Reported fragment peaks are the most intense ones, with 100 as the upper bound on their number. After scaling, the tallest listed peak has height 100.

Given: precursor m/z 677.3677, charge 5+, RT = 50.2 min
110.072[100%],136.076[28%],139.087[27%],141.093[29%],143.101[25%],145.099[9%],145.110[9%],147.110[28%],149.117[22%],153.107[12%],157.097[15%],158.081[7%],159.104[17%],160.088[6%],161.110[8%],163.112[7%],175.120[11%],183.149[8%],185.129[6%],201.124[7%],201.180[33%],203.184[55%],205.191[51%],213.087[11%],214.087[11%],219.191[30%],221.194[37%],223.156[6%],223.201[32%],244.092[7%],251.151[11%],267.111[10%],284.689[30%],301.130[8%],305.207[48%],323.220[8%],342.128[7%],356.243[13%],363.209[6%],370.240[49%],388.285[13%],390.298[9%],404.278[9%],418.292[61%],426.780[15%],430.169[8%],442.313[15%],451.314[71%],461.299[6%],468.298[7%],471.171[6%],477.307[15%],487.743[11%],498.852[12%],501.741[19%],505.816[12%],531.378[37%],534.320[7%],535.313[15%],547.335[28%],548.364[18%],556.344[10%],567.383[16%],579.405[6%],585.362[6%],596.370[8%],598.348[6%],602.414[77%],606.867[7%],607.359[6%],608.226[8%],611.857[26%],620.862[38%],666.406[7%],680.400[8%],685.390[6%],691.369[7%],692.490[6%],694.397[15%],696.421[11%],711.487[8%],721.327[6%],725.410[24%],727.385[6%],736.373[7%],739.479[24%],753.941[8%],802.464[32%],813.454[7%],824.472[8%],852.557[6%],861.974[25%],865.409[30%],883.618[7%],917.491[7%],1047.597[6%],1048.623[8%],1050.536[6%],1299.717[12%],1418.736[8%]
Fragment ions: 110.072 is imm(H) | 185.129 is internal-LA | 213.087 is internal-DP | 223.156 is internal-HL-CO | 244.092 is internal-QD | 251.151 is internal-HL | 342.128 is internal-PDE | 370.240 is b4 2+ | 390.298 is a1 | 418.292 is b1 | 426.780 is b5 2+ | 442.313 is y2 2+ | 451.314 is y1 | 468.298 is b6-H2O 2+ | 471.171 is internal-PDEE | 477.307 is b6 2+ | 498.852 is y3 2+ | 505.816 is b7 2+ | 531.378 is b2 | 535.313 is y8 3+ | 547.335 is b8-H2O 2+ | 556.344 is b8 2+ | 567.383 is y4 2+ | 602.414 is b3 | 608.226 is internal-PDEEH | 611.857 is b9-H2O 2+ | 620.862 is b9 2+ | 685.390 is b10-H2O 2+ | 694.397 is b10 2+ | 696.421 is y6 2+ | 739.479 is b4 | 753.941 is y7 2+ | 802.464 is y8 2+ | 852.557 is b5 | 883.618 is y2
Likeliest peptide: (itraq8)-ILAHLTGTEFM(ox)QDPDEEHLK(itraq8)K(itraq8) via the M+2 peak (probable); (itraq8)-ILAHLTGTEFM(ox)Q(deam)DPDEEHLK(itraq8)K(itraq8) via the M+1 peak (outside chance)
A deamidated peptide is hard to tell from a heavier isotope of the unmodified one.
PTMs: an iTRAQ 8-plex tag on the N-terminus, oxidation on M11, an iTRAQ 8-plex tag on K20 and an iTRAQ 8-plex tag on K21 | Theoretical neutral mass: 3379.8214 Da | Matched intensity: 45% | Cleavages seen: 17 of 20

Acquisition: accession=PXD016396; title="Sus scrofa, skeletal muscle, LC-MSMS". Biological source: Sus scrofa domesticus. Experimental condition: run type: fraction series; strain: Duroc x Landrace x Large White crossbred; material: longissimus dorsi skeletal muscle; multiplexed diets: control (1.31% lysine), lysine deficiency (0.83% lysine), lysine rescue, pooled reference; fraction: 14. Proteins were subjected to digestion with trypsin. Acquisition details: instrument Orbitrap Fusion, fragmentation HCD.